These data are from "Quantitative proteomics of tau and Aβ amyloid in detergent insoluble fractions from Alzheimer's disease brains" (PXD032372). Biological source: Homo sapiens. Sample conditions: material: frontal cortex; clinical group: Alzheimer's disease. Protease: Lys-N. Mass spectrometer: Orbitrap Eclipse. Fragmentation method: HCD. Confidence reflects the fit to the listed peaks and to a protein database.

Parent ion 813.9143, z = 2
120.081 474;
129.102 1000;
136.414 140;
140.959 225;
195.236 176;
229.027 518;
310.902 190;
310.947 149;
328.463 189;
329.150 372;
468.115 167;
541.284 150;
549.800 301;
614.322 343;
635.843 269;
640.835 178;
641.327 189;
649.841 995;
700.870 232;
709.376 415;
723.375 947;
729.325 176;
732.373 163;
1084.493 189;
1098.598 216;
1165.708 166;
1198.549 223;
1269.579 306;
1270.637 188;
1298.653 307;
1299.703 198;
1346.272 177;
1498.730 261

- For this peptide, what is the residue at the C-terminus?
  Y = tyrosine.

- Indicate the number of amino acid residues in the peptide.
  It contains 14 residues.

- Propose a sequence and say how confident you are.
  1) KTKANNRVADEAFY (99%)

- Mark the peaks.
  120.08 (imm. F), 329.15 (y_2), 541.28 (b_10-17^2+), 549.80 (b_10^2+), 614.32 (b_11^2+), 640.84 (b_12-18^2+), 641.33 (b_12-17^2+), 649.84 (b_12^2+), 723.38 (b_13^2+), 1084.49 (y_9), 1098.60 (b_10), 1198.55 (y_10), 1269.58 (y_11), 1498.73 (y_13)

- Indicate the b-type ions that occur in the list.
  b10, b11, b12 and b13.

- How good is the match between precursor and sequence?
  Theory gives m/z 813.9154; the error is then -1.3 ppm.

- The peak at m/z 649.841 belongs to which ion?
  The peak at m/z 649.841 belongs to b_12^2+, i.e. the first 12 residues (KTKANNRVADEA), charge 2+.